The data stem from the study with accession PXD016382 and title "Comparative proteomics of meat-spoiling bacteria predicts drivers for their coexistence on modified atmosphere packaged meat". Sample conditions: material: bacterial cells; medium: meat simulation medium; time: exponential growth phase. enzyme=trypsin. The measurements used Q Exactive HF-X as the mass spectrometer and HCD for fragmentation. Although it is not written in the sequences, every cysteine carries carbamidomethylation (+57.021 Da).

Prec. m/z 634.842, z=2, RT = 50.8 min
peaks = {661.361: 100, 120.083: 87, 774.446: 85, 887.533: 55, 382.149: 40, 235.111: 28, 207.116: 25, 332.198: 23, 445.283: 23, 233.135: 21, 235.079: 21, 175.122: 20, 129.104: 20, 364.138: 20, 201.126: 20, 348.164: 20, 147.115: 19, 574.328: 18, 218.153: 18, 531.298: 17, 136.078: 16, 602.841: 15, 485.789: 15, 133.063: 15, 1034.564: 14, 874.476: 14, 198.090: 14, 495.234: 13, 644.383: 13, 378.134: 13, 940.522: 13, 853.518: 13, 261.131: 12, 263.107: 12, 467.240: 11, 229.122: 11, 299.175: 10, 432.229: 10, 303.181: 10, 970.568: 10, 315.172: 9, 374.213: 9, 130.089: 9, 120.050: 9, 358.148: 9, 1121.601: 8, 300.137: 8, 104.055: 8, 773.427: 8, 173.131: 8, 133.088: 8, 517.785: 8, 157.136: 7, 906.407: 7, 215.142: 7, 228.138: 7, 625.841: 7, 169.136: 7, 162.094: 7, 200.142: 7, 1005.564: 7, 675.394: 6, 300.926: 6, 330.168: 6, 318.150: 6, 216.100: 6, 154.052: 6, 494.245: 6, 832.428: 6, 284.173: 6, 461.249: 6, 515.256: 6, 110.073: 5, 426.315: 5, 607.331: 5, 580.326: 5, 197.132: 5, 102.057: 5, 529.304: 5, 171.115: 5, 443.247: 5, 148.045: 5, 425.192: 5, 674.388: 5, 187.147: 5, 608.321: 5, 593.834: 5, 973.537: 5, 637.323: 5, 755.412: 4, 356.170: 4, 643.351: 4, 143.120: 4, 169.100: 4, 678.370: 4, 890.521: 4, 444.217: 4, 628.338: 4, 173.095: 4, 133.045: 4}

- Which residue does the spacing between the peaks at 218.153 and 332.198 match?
  Measured gap 114.045 versus residue mass 114.043: a match to asparagine (N).

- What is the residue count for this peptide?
  Residue count: 11.

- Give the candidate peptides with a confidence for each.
  FSM(+15.99)LLSELNAK - high, 99%

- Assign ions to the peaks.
  102.057 is imm. E | 104.055 is imm. M | 120.083 is imm. F | 129.104 is y1-H2O+ | 130.089 is y1-NH3+ | 147.115 is y1+ | 200.142 is y2-H2O+ | 201.126 is y2-NH3+ | 207.116 is a2+ | 218.153 is y2+ | 228.138 is internal LN | 233.135 is internal M(+15.99)L-CO | 235.079 is internal SM(+15.99) | 235.111 is b2+ | 261.131 is internal M(+15.99)L | 299.175 is internal LNA | 315.172 is y3-NH3+ | 318.150 is b3-CH4SO+ | 330.168 is internal LSE | 332.198 is y3+ | 348.164 is internal SM(+15.99)L | 364.138 is b3-H2O+ | 374.213 is internal M(+15.99)LL | 382.149 is b3+ | 444.217 is internal SELN | 445.283 is y4+ | 461.249 is internal SM(+15.99)LL | 467.240 is a4+ | 485.789 is y9-CH4SO++ | 495.234 is b4+ | 517.785 is y9++ | 574.328 is y5+ | 580.326 is a5+ | 602.841 is p-CH4SO++ | 608.321 is b5+ | 625.841 is p-H2O++ | 643.351 is y6-H2O+ | 661.361 is y6+ | 774.446 is y7+ | 887.533 is y8+ | 970.568 is y9-CH4SO+ | 1034.564 is y9+ | 1121.601 is y10+

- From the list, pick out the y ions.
  y1, y2, y3, y4, y5, y6, y7, y8, y9 and y10.